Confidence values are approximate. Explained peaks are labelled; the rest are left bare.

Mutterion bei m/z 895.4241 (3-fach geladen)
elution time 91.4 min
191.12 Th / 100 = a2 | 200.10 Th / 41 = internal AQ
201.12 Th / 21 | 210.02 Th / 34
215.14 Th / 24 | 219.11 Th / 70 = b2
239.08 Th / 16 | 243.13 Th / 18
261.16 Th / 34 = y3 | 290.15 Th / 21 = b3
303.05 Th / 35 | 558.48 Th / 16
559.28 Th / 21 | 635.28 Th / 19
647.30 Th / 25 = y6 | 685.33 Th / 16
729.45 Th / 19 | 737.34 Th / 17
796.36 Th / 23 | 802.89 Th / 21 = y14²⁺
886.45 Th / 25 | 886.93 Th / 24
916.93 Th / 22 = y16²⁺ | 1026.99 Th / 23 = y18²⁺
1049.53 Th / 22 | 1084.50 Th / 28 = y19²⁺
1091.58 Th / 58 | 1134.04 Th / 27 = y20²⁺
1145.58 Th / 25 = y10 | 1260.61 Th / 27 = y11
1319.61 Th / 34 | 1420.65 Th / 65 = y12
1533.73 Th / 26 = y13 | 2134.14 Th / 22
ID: AFAQVDGYEVALC(+57.02)DIKQEWAEGGK [99%]
Modified residues: carbamidomethylation on C13; Calculated mass: 2683.2588 Da; Share of listed intensity explained: 54%; Backbone bonds with an ion: 13 of 23; Observed mass: 2683.250 Da; Order taken from the database: A1-F2, G7-Y8, E9-V10, I15-E18, W19-E21, G22-K24

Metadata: Sample details: organism: human gut metagenome; material: feces; clinical group: healthy; extract: protein fraction from sequential DNA/RNA/protein extraction, in-gel tryptic digest. Proteins were digested with trypsin. The mass spectrometer was Q Exactive HF.